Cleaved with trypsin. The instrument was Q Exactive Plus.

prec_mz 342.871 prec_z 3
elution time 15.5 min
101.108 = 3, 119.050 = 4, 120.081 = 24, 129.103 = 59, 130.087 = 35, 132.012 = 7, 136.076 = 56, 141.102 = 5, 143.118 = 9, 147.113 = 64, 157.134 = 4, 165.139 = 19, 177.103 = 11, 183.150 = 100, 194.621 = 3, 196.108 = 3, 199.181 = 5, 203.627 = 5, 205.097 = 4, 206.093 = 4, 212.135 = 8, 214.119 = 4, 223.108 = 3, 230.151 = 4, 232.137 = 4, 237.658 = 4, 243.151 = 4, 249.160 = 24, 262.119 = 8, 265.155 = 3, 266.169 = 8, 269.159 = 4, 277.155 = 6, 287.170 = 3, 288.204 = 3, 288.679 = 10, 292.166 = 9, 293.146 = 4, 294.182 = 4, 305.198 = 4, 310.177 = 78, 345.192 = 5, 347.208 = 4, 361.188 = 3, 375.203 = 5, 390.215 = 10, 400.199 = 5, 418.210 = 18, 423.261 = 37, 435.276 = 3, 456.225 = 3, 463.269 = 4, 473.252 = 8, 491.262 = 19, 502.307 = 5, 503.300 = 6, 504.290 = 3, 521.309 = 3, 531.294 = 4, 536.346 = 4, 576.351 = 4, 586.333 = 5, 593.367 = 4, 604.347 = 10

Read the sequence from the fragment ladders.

The precursor ion (m/z 342.871, charge 3+) has a neutral mass of 1025.591 Da.

y-ion ladder, read starting at the C-terminus, from H2O plus a proton (19.018):
y1 147.113: +128.095 = K
y2 310.177: +163.064 = Y
y3 423.261: +113.084 = L/I
y4 536.346: +113.085 = L/I
y5 593.367: +57.021 = G
From the end of the y ladder to the whole peptide (MH+): 433.23 = an unread stretch

b ladder as read from the N-terminus, with a proton (1.007) as the base:
b2 230.151: +229.144 = a gap (could be K + T, in either order)
b3 287.170: +57.019 = G
b5 491.262: +204.092 = a gap (could be F + G, in either order)
b6 604.347: +113.085 = L/I
How far from the last b ion to MH+ minus water? 404.24 = an unread stretch

From b 287.170, y 593.367 and the neutral mass: 147.07 = F

From these steps alone: <229.144>GFGLLYK. Read L as L or I.

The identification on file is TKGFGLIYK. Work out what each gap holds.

229.144 = TK (calculated 229.143)
Calculated mass 1025.591 Da; observed 1025.591 Da.

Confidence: near certain, 99%
Assignments:
- y2, 310.18
- y1, 147.11
- y1-18, 129.10
- Imm-Y, 136.08
- y3, 423.26
- y1-17, 130.09
- Imm-F, 120.08
- IY-28 internal, 249.16
- b5, 491.26
- GF-28 internal, 177.10
- KGFG internal, 390.22
- b6, 604.35
- y2-18, 292.17
- b5-18, 473.25
- y3^2, 212.14
- GFG internal, 262.12
- IY internal, 277.16
- GFGL internal, 375.20
- b6-18, 586.33
- b2, 230.15
- GF internal, 205.10
- y2-17, 293.15
- a5, 463.27
- a6, 576.35
- b3-18, 269.16
- y5, 593.37
- y4, 536.35
- b3, 287.17
- Imm-K, 101.11